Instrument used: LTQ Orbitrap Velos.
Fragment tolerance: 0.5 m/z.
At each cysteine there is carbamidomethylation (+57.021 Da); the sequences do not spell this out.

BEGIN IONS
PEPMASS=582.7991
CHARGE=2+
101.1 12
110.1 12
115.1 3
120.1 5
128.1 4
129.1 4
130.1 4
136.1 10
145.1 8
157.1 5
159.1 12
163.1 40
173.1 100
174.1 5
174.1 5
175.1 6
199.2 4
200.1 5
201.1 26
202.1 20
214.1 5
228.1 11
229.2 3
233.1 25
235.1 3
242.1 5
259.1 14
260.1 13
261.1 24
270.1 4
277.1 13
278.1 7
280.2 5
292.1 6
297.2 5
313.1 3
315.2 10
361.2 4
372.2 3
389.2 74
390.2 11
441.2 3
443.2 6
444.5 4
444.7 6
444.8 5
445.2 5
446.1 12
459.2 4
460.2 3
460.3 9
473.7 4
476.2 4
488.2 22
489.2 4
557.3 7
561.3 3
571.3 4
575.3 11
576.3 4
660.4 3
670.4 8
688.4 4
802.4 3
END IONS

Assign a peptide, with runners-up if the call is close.
EM(+15.99)LSLWLEK (confidence 99%)

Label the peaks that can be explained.
389.2 [y3], 259.1 [b2-H2O or y2-NH3], 277.1 [b2], 159.1 [imm W], 575.3 [y4], 670.4 [y5-H2O], 557.3 [y4-H2O], 459.2 [b4-H2O], 130.1 [y1-NH3], 576.3 [y4 isotope], 688.4 [y5]

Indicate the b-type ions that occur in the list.
b2.

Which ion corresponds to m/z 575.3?
Peak m/z 575.3 -> y4: the last 4 residues (WLEK), charge 1+.

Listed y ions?
y3, y4 and y5.